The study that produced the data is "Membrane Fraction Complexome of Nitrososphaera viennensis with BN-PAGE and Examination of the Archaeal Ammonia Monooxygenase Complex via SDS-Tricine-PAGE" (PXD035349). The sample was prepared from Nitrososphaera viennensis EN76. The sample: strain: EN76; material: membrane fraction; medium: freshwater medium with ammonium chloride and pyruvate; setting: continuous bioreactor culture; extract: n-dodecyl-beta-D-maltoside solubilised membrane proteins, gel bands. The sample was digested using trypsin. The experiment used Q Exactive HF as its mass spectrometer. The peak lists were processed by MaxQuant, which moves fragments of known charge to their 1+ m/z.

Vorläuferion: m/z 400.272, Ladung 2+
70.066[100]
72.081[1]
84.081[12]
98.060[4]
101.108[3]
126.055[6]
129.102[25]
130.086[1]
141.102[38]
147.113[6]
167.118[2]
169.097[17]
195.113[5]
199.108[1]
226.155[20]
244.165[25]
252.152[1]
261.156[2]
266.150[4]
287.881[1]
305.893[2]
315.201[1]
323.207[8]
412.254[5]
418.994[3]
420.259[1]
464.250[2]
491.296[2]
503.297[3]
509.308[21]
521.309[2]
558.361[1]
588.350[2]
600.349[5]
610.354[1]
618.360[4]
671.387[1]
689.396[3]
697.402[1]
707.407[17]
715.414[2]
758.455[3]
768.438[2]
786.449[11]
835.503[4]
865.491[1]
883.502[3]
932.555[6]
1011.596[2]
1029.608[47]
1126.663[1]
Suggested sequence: KLVVVNK
Assignment confidence: 90%
Modified residues: none | Calculated mass: 798.5327 Da | Explained intensity: 11% | Source protein: Putative cupredoxin (NVIE_003680, A0A060HCU8) | Position in protein: 69-75 | Organism: Nitrososphaera viennensis | Observed mass: 798.529 Da
Ions assigned: 147.113 y1 +K, 261.156 y2 +N, 558.361 y5 +VVV, 129.102 y1-18, 130.086 y1-17, 101.108 a1, 72.081 Imm-V, 84.081 Imm-K-17